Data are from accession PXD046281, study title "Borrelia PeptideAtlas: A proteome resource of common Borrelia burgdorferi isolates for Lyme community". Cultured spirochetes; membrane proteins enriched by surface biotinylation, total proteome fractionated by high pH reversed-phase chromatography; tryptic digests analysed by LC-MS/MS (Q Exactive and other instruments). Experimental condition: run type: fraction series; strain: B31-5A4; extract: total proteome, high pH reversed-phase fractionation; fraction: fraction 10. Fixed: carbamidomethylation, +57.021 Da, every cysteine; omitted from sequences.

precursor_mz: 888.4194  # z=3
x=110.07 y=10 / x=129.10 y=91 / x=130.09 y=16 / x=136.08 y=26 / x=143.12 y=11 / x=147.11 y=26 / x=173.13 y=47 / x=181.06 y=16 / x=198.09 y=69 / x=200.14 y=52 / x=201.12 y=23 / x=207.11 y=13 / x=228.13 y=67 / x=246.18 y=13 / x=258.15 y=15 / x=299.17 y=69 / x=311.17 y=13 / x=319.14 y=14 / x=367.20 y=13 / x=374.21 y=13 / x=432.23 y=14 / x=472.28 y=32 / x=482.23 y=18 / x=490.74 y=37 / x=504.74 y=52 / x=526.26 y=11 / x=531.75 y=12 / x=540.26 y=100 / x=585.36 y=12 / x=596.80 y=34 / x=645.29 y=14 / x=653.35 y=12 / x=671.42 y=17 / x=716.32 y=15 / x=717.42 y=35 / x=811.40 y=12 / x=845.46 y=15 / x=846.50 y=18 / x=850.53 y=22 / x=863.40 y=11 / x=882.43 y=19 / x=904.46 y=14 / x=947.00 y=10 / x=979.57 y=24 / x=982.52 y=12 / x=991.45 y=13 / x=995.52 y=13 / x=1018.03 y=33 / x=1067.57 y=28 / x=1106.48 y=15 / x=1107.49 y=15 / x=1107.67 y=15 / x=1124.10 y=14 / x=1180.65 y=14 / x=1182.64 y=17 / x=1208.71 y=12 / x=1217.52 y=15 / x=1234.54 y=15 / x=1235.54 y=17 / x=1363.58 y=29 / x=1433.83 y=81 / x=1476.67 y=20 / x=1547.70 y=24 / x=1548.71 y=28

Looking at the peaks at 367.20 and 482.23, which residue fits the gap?
Here the gap is 115.03, a match for aspartate (D) with its residue mass of 115.03.

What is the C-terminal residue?
It is lysine (K).

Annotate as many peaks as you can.
y1 147.11
y3 367.20
y4 482.23
y5 645.29
y6 716.32
y7 863.40
y8 991.45
y9 1106.48
y10 1234.54
y11 1363.58
y12 1476.67
y13 1547.70
y1-H2O 129.10
y1-NH3 130.09
y10-NH3 1217.52
Y immonium 136.08
y9 iso1 1107.49
y10 iso1 1235.54
y13 iso1 1548.71

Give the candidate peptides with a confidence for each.
(+42.01)-S(+79.97)IPKNQRVAALEQDQFAYDGYK
Probability correct: 99%

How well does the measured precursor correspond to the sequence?
Using the theoretical m/z of 888.4216, one obtains an error of -2.4 ppm.

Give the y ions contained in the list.
y1, y3, y4, y5, y6, y7, y8, y9, y10, y11, y12 and y13.

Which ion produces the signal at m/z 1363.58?
The peak at m/z 1363.58 comes from y11, that is, the last 11 residues (EQDQFAYDGYK), charge 1+.